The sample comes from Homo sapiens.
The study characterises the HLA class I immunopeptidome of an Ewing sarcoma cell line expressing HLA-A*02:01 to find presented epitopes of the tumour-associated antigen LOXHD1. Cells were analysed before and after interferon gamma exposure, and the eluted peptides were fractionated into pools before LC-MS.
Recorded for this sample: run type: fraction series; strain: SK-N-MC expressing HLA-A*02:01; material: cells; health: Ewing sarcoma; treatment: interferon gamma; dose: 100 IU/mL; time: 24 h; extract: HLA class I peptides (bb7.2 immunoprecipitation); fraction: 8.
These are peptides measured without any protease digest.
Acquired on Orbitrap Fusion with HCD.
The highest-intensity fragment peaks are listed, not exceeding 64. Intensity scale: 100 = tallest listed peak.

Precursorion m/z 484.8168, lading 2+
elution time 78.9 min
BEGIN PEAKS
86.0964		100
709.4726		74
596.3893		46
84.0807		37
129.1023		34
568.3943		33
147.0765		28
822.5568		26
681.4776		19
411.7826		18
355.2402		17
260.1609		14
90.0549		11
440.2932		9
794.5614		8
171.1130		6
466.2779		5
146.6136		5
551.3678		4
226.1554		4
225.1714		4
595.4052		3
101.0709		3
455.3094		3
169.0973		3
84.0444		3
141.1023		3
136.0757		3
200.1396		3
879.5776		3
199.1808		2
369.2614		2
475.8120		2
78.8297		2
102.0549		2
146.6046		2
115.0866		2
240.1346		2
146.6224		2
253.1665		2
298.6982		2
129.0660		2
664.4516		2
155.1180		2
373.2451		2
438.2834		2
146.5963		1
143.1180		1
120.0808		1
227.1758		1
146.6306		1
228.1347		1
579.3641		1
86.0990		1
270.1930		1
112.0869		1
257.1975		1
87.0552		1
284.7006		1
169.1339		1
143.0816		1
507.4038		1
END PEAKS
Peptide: RLVNILIGA, probability 99%
Modifications: none
Monoisotopic mass: 967.6179 Da
Intensity explained: 76%
Organism: Homo sapiens
Order taken from the database: R1-L2, N4-I5
Explained peaks:
L/I immonium	86.10
b6	709.47
b5	596.39
a5	568.39
y2	147.08
b7	822.56
a6	681.48
b7^2+	411.78
b6^2+	355.24
y3	260.16
y1	90.05
b8^2+	440.29
a7	794.56
int. IG	171.11
b4-NH3	466.28
int. NI-CO	200.14
b8	879.58
int. IL-CO	199.18
b3	369.26
precursor-H2O^2+	475.81
b2-NH3	253.17
b5^2+	298.70
y2-H2O	129.07
y4	373.25
int. IG-CO	143.12
int. IL	227.18
int. NI	228.13
b5-NH3	579.36
b2	270.19
R-NH3 immonium	112.09
N immonium	87.06